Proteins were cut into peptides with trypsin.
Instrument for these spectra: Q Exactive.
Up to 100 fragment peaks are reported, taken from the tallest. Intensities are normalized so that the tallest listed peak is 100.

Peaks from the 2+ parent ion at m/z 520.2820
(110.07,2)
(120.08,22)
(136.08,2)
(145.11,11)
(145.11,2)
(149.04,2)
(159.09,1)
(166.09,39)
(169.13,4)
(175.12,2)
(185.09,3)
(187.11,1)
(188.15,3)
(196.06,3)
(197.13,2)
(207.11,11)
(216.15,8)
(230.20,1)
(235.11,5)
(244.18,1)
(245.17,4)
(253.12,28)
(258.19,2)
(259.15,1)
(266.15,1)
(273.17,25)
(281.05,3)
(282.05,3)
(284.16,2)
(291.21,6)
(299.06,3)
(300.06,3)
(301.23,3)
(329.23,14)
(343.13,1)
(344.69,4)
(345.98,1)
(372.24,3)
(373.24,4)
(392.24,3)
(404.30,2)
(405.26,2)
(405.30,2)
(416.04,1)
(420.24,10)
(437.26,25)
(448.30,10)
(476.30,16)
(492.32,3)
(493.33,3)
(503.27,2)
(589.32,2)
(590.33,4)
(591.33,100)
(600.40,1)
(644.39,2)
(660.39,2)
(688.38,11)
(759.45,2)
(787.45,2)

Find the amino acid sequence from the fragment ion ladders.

Neutral precursor mass: 1038.549 Da, from m/z 520.2820 at charge 2+.

Starting from a proton (1.007), the b series reads from the N-terminus:
b1 216.15: +215.14 = A with the terminal +144.10
b2 329.23: +113.08 = L/I
b3 476.30: +147.07 = F
b4 591.33: +115.03 = D
b5 688.38: +97.05 = P
b6 787.45: +99.07 = V
Beyond the last b ion, up to the whole peptide (MH+, less water): 234.10 = a gap that fits A + Y, or F + S, or H + P (order open)

So far the sequence reads (itraq4)-ALFDPV(234.10 Da), with masses in place of the unread parts. Each L may be isoleucine.

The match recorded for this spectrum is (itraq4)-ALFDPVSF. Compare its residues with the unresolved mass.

234.10 Da is SF, whose residues add up to 234.100.
Its calculated mass is 1038.551 Da, and the precursor gives 1038.549.

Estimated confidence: 0.99
Peak labels: [(166.09, "y1+"), (253.12, "y2+"), (216.15, "b1+"), (329.23, "b2+"), (476.30, "b3+"), (591.33, "b4+"), (688.38, "b5+"), (787.45, "b6+"), (235.11, "y2-H2O+"), (188.15, "a1+"), (301.23, "a2+"), (448.30, "a3+"), (660.39, "a5+"), (759.45, "a6+"), (169.13, "PV-CO internal"), (187.11, "VS internal"), (197.13, "PV internal"), (266.15, "PVS-H2O internal"), (284.16, "PVS internal"), (120.08, "imm F"), (145.11, "intact tag")]